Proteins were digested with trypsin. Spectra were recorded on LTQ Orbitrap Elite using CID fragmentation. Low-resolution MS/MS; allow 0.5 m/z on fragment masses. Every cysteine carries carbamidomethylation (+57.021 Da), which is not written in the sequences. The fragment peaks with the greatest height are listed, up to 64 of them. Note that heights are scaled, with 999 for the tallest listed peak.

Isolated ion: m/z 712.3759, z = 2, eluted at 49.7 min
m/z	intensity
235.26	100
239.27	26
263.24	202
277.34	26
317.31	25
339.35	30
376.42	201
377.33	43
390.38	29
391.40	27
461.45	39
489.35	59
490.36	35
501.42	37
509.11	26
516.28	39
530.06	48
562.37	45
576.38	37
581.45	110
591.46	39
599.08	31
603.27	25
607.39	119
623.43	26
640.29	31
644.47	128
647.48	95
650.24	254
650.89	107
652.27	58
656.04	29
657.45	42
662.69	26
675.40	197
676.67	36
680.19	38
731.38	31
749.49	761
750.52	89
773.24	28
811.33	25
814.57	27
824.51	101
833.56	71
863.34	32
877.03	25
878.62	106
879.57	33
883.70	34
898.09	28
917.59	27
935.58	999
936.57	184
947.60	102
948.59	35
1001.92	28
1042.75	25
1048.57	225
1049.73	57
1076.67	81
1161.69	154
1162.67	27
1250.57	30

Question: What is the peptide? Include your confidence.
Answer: {"VYLIGEPGYDGIK": "99%"}

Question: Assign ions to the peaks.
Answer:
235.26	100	a2
239.27	26	?
263.24	202	b2
277.34	26	?
317.31	25	y3
339.35	30	?
376.42	201	b3
377.33	43	b3 iso1
390.38	29	?
391.40	27	?
461.45	39	a4
489.35	59	b4
490.36	35	?
501.42	37	?
509.11	26	?
516.28	39	?
530.06	48	?
562.37	45	?
576.38	37	?
581.45	110	y11++
591.46	39	?
599.08	31	?
603.27	25	?
607.39	119	?
623.43	26	?
640.29	31	?
644.47	128	?
647.48	95	a6
650.24	254	?
650.89	107	?
652.27	58	?
656.04	29	?
657.45	42	b6-H2O
662.69	26	?
675.40	197	b6
676.67	36	?
680.19	38	?
731.38	31	y7-H2O
749.49	761	y7
750.52	89	y7 iso1
773.24	28	?
811.33	25	?
814.57	27	?
824.51	101	?
833.56	71	?
863.34	32	?
877.03	25	?
878.62	106	y8
879.57	33	y8 iso1
883.70	34	?
898.09	28	?
917.59	27	y9-H2O
935.58	999	y9
936.57	184	y9 iso1
947.60	102	?
948.59	35	?
1001.92	28	?
1042.75	25	?
1048.57	225	y10
1049.73	57	y10 iso1
1076.67	81	?
1161.69	154	y11
1162.67	27	y11 iso1
1250.57	30	?